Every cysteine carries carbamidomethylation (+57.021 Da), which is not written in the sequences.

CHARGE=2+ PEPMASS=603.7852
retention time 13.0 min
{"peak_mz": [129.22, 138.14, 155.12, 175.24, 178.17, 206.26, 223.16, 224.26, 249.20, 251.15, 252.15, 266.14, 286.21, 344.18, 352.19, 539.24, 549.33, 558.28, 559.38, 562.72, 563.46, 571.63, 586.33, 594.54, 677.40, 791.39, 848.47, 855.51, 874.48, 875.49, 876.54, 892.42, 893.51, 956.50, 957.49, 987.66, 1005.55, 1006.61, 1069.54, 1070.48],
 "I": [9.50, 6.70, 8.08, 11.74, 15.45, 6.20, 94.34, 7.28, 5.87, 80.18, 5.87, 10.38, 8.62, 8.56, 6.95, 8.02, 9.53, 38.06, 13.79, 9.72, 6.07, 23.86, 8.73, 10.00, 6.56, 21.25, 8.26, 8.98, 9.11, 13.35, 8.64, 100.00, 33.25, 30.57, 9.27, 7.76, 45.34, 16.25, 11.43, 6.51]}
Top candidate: HLTNQYM[Oxidation]QR (99%)
Matched intensity: 36% | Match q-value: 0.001 | Measured neutral mass: 1205.556 Da | Order not fixed by the main ion series: N4-Q8
Annotated peaks:
175.24 → y1 +R
855.51 → y6
956.50 → y7 +T
1069.54 → y8 +L
251.15 → b2 +HL
352.19 → b3 +T
286.21 → y2-NH3
223.16 → a2
957.49 → y7+i
1070.48 → y8+i

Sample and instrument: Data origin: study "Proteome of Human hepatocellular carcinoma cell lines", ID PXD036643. The sample was sourced from Homo sapiens. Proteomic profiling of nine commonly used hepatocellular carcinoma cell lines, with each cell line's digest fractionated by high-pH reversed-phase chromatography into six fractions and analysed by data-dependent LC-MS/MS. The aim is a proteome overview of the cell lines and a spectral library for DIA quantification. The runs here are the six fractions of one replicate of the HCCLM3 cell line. Conditions of this sample: run type: fraction series; strain: HCCLM3; material: cultured cells; health: hepatocellular carcinoma; medium: DMEM with 10% fetal bovine serum; extract: whole-cell lysate tryptic peptides, high-pH reversed-phase fractionated; fraction: 3. The enzyme used for digestion was trypsin. The instrument was Q Exactive HF, and the fragmentation method was HCD. Low-resolution MS/MS; allow 0.5 m/z on fragment masses.